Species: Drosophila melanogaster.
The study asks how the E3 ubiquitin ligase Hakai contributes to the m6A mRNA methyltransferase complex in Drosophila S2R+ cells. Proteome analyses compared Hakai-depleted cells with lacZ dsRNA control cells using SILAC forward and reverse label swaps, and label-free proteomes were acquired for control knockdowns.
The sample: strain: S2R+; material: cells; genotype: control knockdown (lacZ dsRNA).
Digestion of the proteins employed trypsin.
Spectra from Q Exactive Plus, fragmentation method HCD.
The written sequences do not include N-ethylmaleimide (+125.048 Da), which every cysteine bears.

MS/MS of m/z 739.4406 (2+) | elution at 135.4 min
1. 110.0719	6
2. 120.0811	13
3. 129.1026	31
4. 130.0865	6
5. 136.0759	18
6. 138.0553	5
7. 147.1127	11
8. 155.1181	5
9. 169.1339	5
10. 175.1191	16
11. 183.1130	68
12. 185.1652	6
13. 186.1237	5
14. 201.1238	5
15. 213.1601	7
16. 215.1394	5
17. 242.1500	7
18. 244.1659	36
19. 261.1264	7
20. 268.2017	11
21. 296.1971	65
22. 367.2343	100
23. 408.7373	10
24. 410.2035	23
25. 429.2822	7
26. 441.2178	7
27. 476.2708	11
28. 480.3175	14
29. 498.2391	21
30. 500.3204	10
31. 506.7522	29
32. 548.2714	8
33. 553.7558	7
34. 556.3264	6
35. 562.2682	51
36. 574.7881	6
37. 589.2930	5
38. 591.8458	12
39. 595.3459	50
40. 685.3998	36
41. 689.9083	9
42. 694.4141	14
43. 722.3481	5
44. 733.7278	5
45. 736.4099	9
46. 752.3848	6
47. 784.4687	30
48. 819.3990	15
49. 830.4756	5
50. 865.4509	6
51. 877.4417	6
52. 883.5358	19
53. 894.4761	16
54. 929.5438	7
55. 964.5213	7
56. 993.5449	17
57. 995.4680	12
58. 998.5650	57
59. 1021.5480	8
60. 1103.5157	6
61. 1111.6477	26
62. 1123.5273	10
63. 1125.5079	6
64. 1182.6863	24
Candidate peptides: {"(+26.02)-VGIAIDVVGQAGKPK": "highly likely, 85%"}
Error: +0.2 ppm; Neutral mass: 1476.867 Da
Ions assigned: 129.10 -> y1-H2O | 130.09 -> y1-NH3 | 147.11 -> y1 | 155.12 -> a2 | 183.11 -> b2 | 186.12 -> int. GK | 242.15 -> int. GIA | 244.17 -> y2 | 268.20 -> a3 | 296.20 -> b3 | 367.23 -> b4 | 429.28 -> y4 | 480.32 -> b5 | 500.32 -> y5 | 556.33 -> y11++ | 591.85 -> y12++ | 595.35 -> b6 | 685.40 -> y7 | 694.41 -> b7 | 784.47 -> y8 | 883.54 -> y9 | 998.57 -> y10 | 1111.65 -> y11 | 1182.69 -> y12